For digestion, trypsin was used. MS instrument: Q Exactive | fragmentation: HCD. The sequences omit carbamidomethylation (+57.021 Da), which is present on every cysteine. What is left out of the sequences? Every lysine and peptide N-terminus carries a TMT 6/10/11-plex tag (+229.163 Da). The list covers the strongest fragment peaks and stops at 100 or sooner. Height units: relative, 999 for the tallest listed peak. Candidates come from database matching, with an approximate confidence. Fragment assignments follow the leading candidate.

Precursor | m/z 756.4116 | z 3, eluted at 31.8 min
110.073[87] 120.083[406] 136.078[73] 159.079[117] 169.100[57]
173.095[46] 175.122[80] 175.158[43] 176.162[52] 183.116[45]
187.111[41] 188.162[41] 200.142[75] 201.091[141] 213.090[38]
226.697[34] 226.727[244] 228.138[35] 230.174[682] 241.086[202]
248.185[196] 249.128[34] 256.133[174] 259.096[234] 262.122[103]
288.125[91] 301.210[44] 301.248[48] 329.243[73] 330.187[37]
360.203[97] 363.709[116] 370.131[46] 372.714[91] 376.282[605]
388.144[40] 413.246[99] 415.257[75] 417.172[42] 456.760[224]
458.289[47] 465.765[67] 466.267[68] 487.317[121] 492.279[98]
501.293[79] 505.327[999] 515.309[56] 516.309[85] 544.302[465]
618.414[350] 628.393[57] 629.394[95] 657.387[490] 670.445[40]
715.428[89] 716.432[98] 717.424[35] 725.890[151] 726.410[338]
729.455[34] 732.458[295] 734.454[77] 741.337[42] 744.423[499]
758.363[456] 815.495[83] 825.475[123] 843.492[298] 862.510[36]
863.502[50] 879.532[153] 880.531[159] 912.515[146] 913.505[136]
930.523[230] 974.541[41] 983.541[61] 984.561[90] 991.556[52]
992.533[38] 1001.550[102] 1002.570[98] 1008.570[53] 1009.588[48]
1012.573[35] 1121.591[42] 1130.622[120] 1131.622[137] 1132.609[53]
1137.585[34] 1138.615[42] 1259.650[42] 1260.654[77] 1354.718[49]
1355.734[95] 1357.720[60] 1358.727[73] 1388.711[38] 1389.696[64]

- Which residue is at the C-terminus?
  Lysine, i.e. K.

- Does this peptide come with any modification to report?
  None.

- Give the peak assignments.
  y1: 376.282
y2: 505.327
y3: 618.414
y4: 732.458
y5: 879.532
y6: 1008.570
b1: 301.210
b2: 415.257
b3: 544.302
b4: 657.387
b5: 744.423
b6: 843.492
b7: 930.523
b8: 1001.550
b9: 1130.622
b10: 1259.650
b11: 1388.711
y2-H2O: 487.317
y4-NH3: 715.428
y5-NH3: 862.510
y6-NH3: 991.556
b5-H2O: 726.410
b6-H2O: 825.475
b7-H2O: 912.515
b7-NH3: 913.505
b8-H2O: 983.541
a3: 516.309
a4: 629.394
a5: 716.432
a6: 815.495
int(SA): 159.079
int(SV-H2O): 169.100
int(AE-CO): 173.095
int(SV): 187.111
int(NI-CO): 200.142
int(AE): 201.091
int(NI): 228.138
int(EE-H2O): 241.086
int(EE): 259.096
int(FN): 262.122
int(SAE): 288.125
int(EEE-H2O): 370.131
int(EEE): 388.144
int(SAEE): 417.172
F immonium: 120.083
whole tag: 230.174
a5 iso1: 717.424
y5 iso1: 880.531
b8 iso1: 1002.570
y6 iso1: 1009.588
b9 iso1: 1131.622
b9 iso2: 1132.609
b11 iso1: 1389.696

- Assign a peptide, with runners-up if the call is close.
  {"ANEISVSAEEEFNIEK": "firm, 99%"}

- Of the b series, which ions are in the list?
  b1, b2, b3, b4, b5, b6, b7, b8, b9, b10 and b11.